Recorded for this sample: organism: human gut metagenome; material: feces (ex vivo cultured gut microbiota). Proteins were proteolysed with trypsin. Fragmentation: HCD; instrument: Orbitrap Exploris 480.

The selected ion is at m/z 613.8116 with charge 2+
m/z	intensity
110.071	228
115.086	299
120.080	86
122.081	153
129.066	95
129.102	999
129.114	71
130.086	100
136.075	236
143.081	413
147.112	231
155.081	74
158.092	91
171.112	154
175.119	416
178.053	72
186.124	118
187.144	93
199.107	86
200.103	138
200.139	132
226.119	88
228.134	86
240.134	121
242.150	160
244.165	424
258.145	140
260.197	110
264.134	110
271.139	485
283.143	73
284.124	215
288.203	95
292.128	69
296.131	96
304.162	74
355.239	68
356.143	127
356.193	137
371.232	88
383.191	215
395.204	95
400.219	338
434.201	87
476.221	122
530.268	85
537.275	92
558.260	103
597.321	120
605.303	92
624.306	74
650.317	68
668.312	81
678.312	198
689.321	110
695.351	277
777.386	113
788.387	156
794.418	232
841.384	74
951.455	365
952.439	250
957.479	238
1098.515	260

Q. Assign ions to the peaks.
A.
y1: 175.119
y2: 304.162
y5: 689.321
y6: 788.387
y7: 951.455
y8: 1098.515
y1-NH3: 158.092
b5-NH3: 650.317
b6-H2O: 777.386
parent-NH3^2: 605.303
F immonium: 120.080
R immonium: 129.114
Y immonium: 136.075

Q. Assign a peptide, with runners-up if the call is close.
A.
1) KFYVEQQER, probability 99%